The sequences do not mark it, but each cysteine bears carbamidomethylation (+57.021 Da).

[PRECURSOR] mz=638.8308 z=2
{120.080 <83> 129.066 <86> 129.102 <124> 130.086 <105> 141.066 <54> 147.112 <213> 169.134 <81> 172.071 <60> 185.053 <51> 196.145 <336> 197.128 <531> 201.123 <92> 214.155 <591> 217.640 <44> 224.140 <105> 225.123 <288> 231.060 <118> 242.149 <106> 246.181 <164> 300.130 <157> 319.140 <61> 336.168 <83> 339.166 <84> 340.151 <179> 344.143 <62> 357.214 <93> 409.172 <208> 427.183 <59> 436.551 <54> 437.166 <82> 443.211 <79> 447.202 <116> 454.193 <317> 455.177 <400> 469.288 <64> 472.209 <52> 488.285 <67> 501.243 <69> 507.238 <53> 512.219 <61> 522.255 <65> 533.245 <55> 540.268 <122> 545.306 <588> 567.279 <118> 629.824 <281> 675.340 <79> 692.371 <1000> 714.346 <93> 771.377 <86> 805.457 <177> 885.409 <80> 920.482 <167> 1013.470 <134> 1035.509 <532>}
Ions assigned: 692.37 y6, 214.16 a2, 545.31 y5, 1035.51 y9, 455.18 b4-NH3, 454.19 b4-H2O, 225.12 b2-NH3, 629.82 parent-H2O++, 147.11 y1, 340.15 b3-NH3, 805.46 y7, 920.48 y8, 246.18 y2, 300.13 internal GNQ, 1013.47 b9-H2O, 129.10 y1-H2O, 231.06 internal DD, 567.28 b5-H2O, 447.20 internal FGNQ, 242.15 b2, 130.09 y1-NH3, 224.14 b2-H2O, 714.35 b6-H2O, 357.21 y3-NH3, 771.38 b7-H2O, 339.17 b3-H2O, 120.08 Imm-F, 885.41 b8-H2O, 675.34 y6-NH3, 488.29 y4, 344.14 internal LDD, 319.14 internal FGN, 172.07 internal GN, 472.21 b4
Ranking:
- QLDDIFGNQVK: 0.99
Elemental formula: C56H89N15O19
Backbone bonds with an ion: 8 of 10
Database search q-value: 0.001
Precursor neutral mass: 1275.647 Da
Stretches of unproven order: Q1-L2, N8-Q9

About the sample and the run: Proteins were cut into peptides with trypsin. Spectra from Q Exactive HF, fragmentation method HCD.